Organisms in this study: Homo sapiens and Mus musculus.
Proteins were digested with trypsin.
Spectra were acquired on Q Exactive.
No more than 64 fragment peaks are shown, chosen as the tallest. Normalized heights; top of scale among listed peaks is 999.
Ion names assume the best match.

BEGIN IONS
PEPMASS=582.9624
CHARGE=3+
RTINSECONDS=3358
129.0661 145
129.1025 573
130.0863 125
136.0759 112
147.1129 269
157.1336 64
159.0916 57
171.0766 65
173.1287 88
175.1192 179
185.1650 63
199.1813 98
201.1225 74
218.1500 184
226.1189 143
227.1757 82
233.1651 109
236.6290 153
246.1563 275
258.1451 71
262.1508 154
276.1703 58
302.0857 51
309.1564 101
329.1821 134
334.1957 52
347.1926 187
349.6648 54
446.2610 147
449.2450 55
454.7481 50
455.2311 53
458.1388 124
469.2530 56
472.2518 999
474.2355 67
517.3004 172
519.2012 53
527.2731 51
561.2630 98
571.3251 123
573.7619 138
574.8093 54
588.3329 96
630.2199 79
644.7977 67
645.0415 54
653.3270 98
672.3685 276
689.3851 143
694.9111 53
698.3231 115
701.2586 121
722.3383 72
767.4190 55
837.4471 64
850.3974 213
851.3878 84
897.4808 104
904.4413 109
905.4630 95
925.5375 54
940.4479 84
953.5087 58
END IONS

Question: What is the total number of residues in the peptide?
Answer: The peptide has 16 residues.

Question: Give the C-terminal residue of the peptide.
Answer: R, that is, arginine.

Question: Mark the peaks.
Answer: y1 +R 175.1192, y2 +A 246.1563, y4 +PE 472.2518, y4(2+) 236.6290, y5 +V 571.3251, y6 +T 672.3685, y8 +PQ 897.4808, y8(2+) 449.2450, b2 +GA 129.0661, b8 850.3974, int QTV 329.1821

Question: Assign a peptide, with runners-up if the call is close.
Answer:
#1 GASTFKEEPQTVPEAR | 99%

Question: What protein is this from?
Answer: Transcription factor JunB (JUNB, P17275, Homo sapiens), residues 235 to 250.

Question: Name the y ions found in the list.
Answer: y1, y2, y4, y5, y6 and y8.